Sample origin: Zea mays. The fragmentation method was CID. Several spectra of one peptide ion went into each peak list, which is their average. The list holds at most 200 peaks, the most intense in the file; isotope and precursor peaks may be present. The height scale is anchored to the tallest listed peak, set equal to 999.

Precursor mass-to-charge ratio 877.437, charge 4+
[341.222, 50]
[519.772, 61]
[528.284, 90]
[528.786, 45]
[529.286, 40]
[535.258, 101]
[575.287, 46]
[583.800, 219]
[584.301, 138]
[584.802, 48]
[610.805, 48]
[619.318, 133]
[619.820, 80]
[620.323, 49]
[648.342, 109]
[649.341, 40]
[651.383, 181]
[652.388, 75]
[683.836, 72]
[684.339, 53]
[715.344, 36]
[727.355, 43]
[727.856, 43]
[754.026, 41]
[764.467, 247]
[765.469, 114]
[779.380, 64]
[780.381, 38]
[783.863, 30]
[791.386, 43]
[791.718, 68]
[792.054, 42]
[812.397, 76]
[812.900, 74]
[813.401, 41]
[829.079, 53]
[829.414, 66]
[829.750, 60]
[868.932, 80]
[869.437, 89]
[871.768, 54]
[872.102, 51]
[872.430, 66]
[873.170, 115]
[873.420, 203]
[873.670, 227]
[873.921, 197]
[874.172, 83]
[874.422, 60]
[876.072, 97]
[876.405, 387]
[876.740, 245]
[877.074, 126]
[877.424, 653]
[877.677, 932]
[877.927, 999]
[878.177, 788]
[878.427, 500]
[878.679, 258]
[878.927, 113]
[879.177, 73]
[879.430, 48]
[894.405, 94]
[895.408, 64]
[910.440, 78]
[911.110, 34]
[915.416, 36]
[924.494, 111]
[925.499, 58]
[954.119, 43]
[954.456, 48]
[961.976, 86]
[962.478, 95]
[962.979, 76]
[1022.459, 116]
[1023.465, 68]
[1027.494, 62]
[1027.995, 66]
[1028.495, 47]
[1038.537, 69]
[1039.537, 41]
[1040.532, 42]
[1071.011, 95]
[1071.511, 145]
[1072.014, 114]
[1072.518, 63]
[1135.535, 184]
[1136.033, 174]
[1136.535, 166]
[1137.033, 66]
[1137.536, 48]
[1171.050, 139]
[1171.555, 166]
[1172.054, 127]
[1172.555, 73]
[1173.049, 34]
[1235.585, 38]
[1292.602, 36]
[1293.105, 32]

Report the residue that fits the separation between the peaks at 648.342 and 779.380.
The spacing of 131.038 matches methionine (M), whose residue mass is 131.040.

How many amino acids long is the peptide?
30 residues in total.

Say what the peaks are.
prec(4+) M+2	877.93
prec(4+) M+1	877.68
prec(4+) M+3	878.18
prec(4+)	877.42
b8	764.47
prec-17(4+) M+2	873.67
b11(2+)	583.80
prec-17(4+) M+1	873.42
prec-17(4+) M+3	873.92
y9	1135.54
b7	651.38
y9 M+1	1136.54
y19(2+) M+1	1171.56
y17(2+) M+1	1071.51
y19(2+)	1171.05
b11(2+) M+1	584.30
b12(2+)	619.32
y19(2+) M+2	1172.05
y8	1022.46
prec-17(4+)	873.17
b8 M+1	765.47
y17(2+) M+2	1072.01
b9	924.49
y5	648.34
y4	535.26
y17(2+)	1071.01
y15(2+) M+1	962.48
y7	894.41
y14(2+) M+1	869.44
y15(2+)	961.98
b12(2+) M+1	619.82
y14(2+)	868.93
y15(2+) M+2	962.98
y13(2+)	812.40
b7 M+1	652.39
y13(2+) M+1	812.90
y19(2+) M+3	1172.56
b13(2+)	683.84
b10	1038.54
b21(3+) M+1	791.72
y8 M+1	1023.47
b22(3+) M+1	829.41
y16(2+) M+1	1028.00
b23(3+) M+2	872.43
y6	779.38
y7 M+1	895.41
y17(2+) M+3	1072.52
y16(2+)	1027.49
b10(2+)	519.77
b22(3+) M+2	829.75
b9 M+1	925.50
b23(3+)	871.77
b22(3+)	829.08
b13(2+) M+1	684.34
b23(3+) M+1	872.10
b3	341.22
b12(2+) M+2	620.32
b12-17(2+)	610.81
y9 M+2	1137.54
b11(2+) M+2	584.80
y16(2+) M+2	1028.50
b11-17(2+)	575.29
b14(2+)	727.36
b21(3+)	791.39
b14(2+) M+1	727.86
b10 M+2	1040.53
b21(3+) M+2	792.05
y13(2+) M+2	813.40
b10 M+1	1039.54
y5 M+1	649.34
y6 M+1	780.38
b15-18(2+)	783.86

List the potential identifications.
- ALRPGGVLC[+57.0215]NQAESMWLHTHLIQDMLSIC[+57.0215]R, probability 99%

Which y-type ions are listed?
y4, y5, y6, y7, y8, y9, y13, y14, y15, y16, y17 and y19.